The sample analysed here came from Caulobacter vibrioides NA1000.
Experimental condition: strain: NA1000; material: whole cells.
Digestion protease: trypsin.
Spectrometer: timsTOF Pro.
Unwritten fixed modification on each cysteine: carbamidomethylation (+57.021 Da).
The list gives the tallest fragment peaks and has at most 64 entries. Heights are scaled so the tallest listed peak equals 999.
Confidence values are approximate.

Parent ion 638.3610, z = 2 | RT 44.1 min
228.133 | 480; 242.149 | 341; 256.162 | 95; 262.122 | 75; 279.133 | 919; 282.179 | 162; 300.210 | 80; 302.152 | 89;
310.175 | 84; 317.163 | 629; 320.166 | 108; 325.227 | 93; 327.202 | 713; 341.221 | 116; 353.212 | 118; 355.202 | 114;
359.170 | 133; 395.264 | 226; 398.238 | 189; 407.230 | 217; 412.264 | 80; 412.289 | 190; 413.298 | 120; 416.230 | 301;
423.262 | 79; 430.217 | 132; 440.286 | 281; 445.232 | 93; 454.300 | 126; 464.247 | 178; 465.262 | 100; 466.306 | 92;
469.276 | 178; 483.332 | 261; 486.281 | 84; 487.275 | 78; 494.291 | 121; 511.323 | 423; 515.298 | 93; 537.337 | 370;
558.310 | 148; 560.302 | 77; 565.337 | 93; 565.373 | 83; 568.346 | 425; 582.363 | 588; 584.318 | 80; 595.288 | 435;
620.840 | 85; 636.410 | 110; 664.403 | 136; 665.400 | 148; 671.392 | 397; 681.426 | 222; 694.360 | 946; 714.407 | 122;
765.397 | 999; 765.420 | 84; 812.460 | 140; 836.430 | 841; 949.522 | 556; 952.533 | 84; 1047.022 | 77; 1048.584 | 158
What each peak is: b2 at 228.133 | int AAV at 242.149 | y2 at 279.133 | int AVM at 302.152 | b3-NH3 at 310.175 | int MGK at 317.163 | b3 at 327.202 | int NVLA at 398.238 | y3 at 407.230 | a4 at 412.289 | int VMGK at 416.230 | b4-NH3 at 423.262 | b4 at 440.286 | y4 at 464.247 | b5-NH3 at 494.291 | b5 at 511.323 | b6-NH3 at 565.337 | b6 at 582.363 | y5 at 595.288 | b7-NH3 at 664.403 | b7 at 681.426 | y6 at 694.360 | y7 at 765.397 | b8 at 812.460 | y8 at 836.430 | y9 at 949.522 | y10 at 1048.584
Peptide call: LNVLAAVMGKPY
Confidence in the match: near certain
Chemical formula: C59H98N14O15S
Mass error: +1.4 ppm
Bond coverage: 9 of 11
Protein match: 2-oxoglutarate dehydrogenase E1 component (sucA, A0A0H3C4B5)
Location: 297-308
Taxon: Caulobacter vibrioides
Neutral mass: 1274.707 Da
Residues whose order the peaks leave open: L1-N2, P11-Y12